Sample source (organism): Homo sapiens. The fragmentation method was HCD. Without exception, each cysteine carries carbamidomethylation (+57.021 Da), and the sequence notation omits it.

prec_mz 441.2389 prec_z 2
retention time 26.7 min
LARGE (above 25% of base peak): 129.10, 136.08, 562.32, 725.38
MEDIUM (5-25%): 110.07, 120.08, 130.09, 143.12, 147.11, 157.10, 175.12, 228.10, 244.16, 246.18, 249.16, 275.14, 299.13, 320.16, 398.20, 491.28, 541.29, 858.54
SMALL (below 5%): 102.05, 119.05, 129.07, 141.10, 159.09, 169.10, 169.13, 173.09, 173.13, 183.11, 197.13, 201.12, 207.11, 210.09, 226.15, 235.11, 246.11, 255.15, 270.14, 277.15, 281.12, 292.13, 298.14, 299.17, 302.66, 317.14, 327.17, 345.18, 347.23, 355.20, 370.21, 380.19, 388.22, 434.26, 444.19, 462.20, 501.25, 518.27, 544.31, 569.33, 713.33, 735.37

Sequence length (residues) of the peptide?
Residue count: 8.

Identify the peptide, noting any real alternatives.
(+43.01)-LYAGSTVK (near certain, 99%)

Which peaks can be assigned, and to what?
129.07 (int. AG) | 129.10 (a1) | 130.09 (y1-17) | 136.08 (immonium Y) | 147.11 (y1) | 157.10 (b1) | 173.13 (int. TV-28) | 183.11 (int. TV-18) | 201.12 (int. TV) | 207.11 (int. YA-28) | 228.10 (int. GST-18) | 235.11 (int. YA) | 246.11 (int. GST) | 246.18 (y2) | 292.13 (int. YAG) | 317.14 (int. AGST) | 320.16 (b2) | 345.18 (int. GSTV) | 347.23 (y3) | 434.26 (y4) | 491.28 (y5) | 544.31 (y6-18) | 562.32 (y6) | 725.38 (y7) | 735.37 (b7)

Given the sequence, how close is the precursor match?
theoretical_mz=441.2400; error=-2.5 ppm.

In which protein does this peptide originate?
Thioredoxin reductase 1, cytoplasmic (TXNRD1, Q16881), residues 507 to 514.

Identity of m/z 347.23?
The ion y3 gives the peak at m/z 347.23; it corresponds to the last 3 residues (TVK), charge 1+.